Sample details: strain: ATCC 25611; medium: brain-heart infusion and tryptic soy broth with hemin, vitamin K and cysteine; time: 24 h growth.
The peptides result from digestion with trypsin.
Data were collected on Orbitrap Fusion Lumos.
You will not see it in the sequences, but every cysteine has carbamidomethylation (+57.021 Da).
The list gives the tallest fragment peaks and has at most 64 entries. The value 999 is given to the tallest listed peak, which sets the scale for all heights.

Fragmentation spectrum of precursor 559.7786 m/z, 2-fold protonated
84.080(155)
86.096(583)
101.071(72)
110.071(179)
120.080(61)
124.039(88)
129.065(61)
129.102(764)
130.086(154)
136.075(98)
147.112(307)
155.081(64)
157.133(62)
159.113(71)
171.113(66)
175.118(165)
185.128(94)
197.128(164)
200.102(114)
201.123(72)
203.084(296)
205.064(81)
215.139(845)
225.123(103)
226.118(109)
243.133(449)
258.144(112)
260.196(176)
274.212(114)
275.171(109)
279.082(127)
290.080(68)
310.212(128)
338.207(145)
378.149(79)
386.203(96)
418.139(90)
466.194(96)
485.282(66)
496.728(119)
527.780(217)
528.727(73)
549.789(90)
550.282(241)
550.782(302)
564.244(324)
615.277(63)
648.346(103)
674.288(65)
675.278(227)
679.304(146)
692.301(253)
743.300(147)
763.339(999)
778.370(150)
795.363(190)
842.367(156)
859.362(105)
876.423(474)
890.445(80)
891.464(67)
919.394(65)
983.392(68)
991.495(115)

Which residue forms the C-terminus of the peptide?
Residue: lysine (K).

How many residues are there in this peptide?
9 residues.

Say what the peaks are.
147.112 y1 +K, 275.171 y2 +Q, 564.244 y4 +CE, 692.301 y5 +Q, 763.339 y6 +A, 876.423 y7 +I, 243.133 b2 +EL, 129.102 y1-H2O, 130.086 y1-NH3, 258.144 y2-NH3, 386.203 y3-H2O, 674.288 y5-H2O, 675.278 y5-NH3, 225.123 b2-H2O, 338.207 b3-H2O, 215.139 a2, 157.133 int(IA-CO), 185.128 int(IA), 200.102 int(AQ), 290.080 int(CE), 418.139 int(QCE), 84.080 immonium K-NH3, 86.096 immonium L/I, 101.071 immonium Q

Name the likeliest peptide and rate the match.
ELIAQCEQK, confident, 99%
Probably mixed in: M(ox)MVNYGM(ox)DK (2+), giving 279.082 b2, 378.149 b3, 466.194 y4, 743.300 y6, 842.367 y7